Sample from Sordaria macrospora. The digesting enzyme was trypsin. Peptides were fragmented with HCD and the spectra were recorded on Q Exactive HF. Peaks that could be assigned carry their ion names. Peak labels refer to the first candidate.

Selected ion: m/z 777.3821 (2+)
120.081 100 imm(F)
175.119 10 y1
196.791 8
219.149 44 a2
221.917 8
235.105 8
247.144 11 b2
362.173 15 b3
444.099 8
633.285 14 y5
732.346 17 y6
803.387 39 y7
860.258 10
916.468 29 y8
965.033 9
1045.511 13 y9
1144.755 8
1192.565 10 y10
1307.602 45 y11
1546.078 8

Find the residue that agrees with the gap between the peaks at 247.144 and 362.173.
The gap comes to 115.029. The residue that fits is aspartate (D), residue mass 115.027.

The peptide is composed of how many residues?
It has 13 residues.

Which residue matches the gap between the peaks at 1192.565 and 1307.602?
They sit 115.037 apart, and that matches aspartate (D) (residue mass 115.027).

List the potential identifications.
FVDFELAVEEEAR
Estimated confidence: 99%

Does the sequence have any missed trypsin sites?
Missed sites: 0.

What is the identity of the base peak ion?
The m/z 120.081 peak is imm(F), meaning the immonium ion of phenylalanine.

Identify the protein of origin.
GOLD domain-containing protein (SMACR_02646, A0A8S9A4K4), residues 107 to 119.

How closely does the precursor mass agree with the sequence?
The error is +5.6 ppm relative to the theoretical m/z of 777.3777.